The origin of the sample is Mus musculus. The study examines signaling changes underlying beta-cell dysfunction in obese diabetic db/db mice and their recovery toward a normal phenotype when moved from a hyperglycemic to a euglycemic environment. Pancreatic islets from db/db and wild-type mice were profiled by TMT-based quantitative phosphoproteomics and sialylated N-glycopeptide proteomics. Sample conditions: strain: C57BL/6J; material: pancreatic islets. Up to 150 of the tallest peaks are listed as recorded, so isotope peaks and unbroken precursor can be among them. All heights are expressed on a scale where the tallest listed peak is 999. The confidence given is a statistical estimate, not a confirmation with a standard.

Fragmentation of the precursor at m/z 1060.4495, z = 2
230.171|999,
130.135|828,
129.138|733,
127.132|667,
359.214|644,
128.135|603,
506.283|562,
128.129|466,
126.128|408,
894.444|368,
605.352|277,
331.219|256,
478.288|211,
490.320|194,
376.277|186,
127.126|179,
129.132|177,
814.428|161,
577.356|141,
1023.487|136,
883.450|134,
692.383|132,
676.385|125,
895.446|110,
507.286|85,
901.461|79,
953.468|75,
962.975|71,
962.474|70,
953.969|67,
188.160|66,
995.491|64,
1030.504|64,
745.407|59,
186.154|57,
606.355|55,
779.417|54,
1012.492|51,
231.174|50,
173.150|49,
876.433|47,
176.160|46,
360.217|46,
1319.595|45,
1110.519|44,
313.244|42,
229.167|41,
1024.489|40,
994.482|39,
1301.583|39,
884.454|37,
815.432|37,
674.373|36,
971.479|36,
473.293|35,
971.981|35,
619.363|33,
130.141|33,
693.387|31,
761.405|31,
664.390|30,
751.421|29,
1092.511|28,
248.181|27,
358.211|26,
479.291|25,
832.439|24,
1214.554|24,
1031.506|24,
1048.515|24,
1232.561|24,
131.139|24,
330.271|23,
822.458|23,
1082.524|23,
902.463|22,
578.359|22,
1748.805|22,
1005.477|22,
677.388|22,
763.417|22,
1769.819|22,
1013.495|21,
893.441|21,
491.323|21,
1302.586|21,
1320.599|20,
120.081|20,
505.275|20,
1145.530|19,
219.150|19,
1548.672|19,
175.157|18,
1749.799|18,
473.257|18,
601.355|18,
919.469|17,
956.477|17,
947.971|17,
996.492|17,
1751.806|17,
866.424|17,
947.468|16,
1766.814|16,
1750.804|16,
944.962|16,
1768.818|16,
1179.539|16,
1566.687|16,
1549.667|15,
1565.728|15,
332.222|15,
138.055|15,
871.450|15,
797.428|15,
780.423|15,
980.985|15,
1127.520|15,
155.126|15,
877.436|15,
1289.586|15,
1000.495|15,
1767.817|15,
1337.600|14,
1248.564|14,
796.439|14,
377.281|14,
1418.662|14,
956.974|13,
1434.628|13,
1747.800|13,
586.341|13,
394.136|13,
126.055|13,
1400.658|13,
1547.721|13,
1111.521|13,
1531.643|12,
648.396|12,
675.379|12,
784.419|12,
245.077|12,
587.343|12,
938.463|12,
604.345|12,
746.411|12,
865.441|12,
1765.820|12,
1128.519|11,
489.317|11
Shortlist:
1. (tmt)-EFVSSDES(ph)SS(ph)GENK(tmt) (prob. 40%)
2. (tmt)-EFVSSDESS(ph)S(ph)GENK(tmt) (prob. 30%)
3. (tmt)-EFVSSDES(ph)S(ph)SGENK(tmt) (prob. 25%)
The site of the modification is ambiguous.
Source protein: FACT complex subunit SSRP1 (Ssrp1, Q08943)
Residues: 664-677
Fragment ions (best match): Imm-F 120.08 | tag reporter 126.13 | tag reporter 127.13 | tag reporter 127.13 | tag reporter 128.13 | tag reporter 128.14 | tag reporter 129.13 | tag reporter 129.14 | tag reporter 130.14 | tag reporter 130.14 | tag reporter 131.14 | whole tag 230.17 | whole tag isotope 231.17 | internal DE 245.08 | a1 331.22 | a1 isotope 332.22 | b1 359.21 | b1 isotope 360.22 | y1 376.28 | y1 isotope 377.28 | y2-NH3 473.29 | a2 478.29 | a2 isotope 479.29 | y2 490.32 | y2 isotope 491.32 | b2 506.28 | b2 isotope 507.29 | a3 577.36 | a3 isotope 578.36 | y3-H2O 601.36 | b3 605.35 | b3 isotope 606.36 | y3 619.36 | a4 664.39 | b4-H2O 674.37 | b4-H2O isotope 675.38 | y4 676.39 | y4 isotope 677.39 | b4 692.38 | b4 isotope 693.39 | y5-H3PO4 745.41 | y5-H3PO4 isotope 746.41 | a5 751.42 | b5-H2O 761.41 | b5 779.42 | b5 isotope 780.42 | y6-H3PO4 832.44 | b6-H2O 876.43 | b6-H2O isotope 877.44 | b6 894.44 | b6 isotope 895.45 | a7 995.49 | a7 isotope 996.49 | b7-H2O 1005.48 | b7 1023.49 | b7 isotope 1024.49 | b8-H3PO4 1092.51 | b9-H3PO4 1179.54